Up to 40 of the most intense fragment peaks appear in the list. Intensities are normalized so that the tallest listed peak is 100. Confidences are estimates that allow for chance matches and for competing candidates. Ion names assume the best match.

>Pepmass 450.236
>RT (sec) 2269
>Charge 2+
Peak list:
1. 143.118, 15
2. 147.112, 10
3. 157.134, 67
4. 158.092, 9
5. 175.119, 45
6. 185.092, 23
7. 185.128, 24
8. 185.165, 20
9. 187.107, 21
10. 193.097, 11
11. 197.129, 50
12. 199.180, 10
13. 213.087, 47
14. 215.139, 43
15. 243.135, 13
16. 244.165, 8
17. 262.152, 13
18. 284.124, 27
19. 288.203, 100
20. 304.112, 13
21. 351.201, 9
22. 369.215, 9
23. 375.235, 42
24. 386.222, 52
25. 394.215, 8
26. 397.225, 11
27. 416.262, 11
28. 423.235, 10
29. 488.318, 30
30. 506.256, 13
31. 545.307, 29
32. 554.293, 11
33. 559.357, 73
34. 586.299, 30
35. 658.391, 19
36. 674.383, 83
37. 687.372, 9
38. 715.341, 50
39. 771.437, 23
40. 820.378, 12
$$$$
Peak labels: y1 = 175.119, y3 = 423.235, y4 = 586.299, y5 = 715.341, b2 = 185.128, y1-NH3 = 158.092, a2 = 157.134
Plausible peptides:
1. ALEYFTR | high, 98%
Modifications: none
Explained intensity: 21%
Backbone bonds with an ion: 4 of 6
From protein: Superkiller complex protein 3 (SKIC3, A0A3Q1M8Y4)
Taxon: Bos taurus
Precursor neutral mass: 898.457 Da
Residues the ladder does not order: A1-L2, F5-T6
Probable co-eluting peptide: GAPDAILSR [z=2] - y2 = 262.152, y3 = 375.235, y4 = 488.318, y5 = 559.357, y6 = 674.383, y7 = 771.437

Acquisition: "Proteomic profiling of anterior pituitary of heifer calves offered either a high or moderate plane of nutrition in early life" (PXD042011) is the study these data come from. organism=Bos taurus. The sample: material: anterior pituitary; treatment: high plane of nutrition; time: 21 weeks of age. Cleavage enzyme: trypsin. Instrument = Q Exactive HF; fragmentation = HCD.